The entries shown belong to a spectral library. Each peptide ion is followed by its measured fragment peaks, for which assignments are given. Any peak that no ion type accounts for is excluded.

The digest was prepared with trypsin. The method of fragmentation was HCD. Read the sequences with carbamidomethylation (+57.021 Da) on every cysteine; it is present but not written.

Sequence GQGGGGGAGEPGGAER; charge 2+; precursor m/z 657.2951
169.061;208(b2-NH3) 175.119;135(y1)
186.087;258(b2) 226.081;48(b3-NH3)
243.108;86(b3) 283.139;57(internal-PGGA)
339.142;45(b5-H2O) 397.145;64(b6-NH3)
412.182;48(internal-PGGAE) 453.185;53(b7-H2O)
489.241;87(y5) 564.751;127(y14++)
569.265;82(y6-NH3) 586.294;999(y6)
648.287;100(p-H2O++) 648.786;142(p-NH3++)
710.283;83(b10-H2O) 728.294;139(b10)
772.357;334(y8) 843.391;122(y9)
900.414;123(y10) 957.434;129(y11)
1014.457;170(y12) 1071.484;118(y13)
1128.504;265(y14)
Confidence: 99%